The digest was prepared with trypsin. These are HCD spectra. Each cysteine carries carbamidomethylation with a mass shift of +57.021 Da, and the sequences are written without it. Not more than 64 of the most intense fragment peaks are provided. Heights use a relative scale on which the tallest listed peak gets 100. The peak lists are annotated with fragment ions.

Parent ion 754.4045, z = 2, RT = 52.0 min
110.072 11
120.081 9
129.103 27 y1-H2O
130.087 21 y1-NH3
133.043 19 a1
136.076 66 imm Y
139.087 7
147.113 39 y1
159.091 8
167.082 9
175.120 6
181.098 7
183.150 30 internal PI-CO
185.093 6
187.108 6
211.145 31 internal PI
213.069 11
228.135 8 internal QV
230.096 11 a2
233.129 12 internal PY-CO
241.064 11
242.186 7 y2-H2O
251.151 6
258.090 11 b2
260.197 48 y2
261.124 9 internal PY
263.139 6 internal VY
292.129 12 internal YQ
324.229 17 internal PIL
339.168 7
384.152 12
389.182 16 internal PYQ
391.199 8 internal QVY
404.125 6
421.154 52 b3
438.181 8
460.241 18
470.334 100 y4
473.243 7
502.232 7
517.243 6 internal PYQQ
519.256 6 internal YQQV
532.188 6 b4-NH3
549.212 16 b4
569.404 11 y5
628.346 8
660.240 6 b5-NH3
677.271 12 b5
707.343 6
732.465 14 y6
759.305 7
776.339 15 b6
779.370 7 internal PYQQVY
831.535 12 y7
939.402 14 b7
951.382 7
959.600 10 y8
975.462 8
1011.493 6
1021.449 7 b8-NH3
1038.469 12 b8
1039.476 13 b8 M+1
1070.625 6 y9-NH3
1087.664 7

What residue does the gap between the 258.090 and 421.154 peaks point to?
Taking the difference yields 163.064, in agreement with tyrosine (Y), residue mass 163.063.

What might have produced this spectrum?
CPYQQVYVPILK
ID confidence: confident, 99%
Other possibilities: none close

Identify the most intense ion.
m/z 470.334: y4, the last 4 residues (PILK), charge 1+.

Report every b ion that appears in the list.
b2, b3, b4, b5, b6, b7 and b8.